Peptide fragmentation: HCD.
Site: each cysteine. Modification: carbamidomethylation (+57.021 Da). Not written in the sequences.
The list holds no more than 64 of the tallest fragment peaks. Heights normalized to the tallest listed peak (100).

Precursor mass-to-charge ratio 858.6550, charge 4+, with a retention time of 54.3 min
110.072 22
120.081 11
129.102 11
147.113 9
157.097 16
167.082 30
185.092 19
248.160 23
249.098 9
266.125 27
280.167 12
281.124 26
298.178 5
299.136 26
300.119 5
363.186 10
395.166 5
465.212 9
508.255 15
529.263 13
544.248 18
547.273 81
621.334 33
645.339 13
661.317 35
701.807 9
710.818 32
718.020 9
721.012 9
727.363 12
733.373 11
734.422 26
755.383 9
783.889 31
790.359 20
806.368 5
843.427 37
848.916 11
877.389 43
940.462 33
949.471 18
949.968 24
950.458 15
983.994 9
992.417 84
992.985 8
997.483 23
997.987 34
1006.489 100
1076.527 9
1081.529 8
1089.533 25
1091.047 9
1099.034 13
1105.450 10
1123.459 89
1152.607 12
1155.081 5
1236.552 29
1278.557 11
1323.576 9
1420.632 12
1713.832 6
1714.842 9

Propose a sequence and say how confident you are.
HQELLISSPFHYGGFPSNPSLMDSENPSDTK, 99%

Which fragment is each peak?
1006.489  b18 2+
1123.459  y10
992.417  y9
547.273  y5
877.389  y8
661.317  y6
997.987  b18-NH3 2+
621.334  b5
940.462  b17-H2O 2+
710.818  y13 2+
783.889  b14 2+
167.082  int. SP-H2O
1236.552  y11
266.125  b2
299.136  int. PSN
734.422  b6
281.124  int. PSN-H2O
1089.533  b20-H2O 2+
949.968  b17 2+ 13C
248.160  y2
997.483  b18-H2O 2+
110.072  imm. H
790.359  y7
185.092  int. SP
949.471  b17 2+
544.248  int. PSLMD
157.097  int. SP-CO
508.255  b4
529.263  y5-H2O
645.339  b11 2+
280.167  int. PSL-H2O
1152.607  b10
1420.632  y13
848.916  b15-NH3 2+
120.081  imm. F
129.102  y1-H2O
1105.450  y10-H2O
363.186  y3
701.807  y13-H2O 2+
1714.842  b15 13C
755.383  b13 2+
1323.576  y12
147.113  y1
249.098  b2-NH3
1713.832  b15
298.178  int. PSL
300.119  int. PSD
1155.081  b21 2+
395.166  b3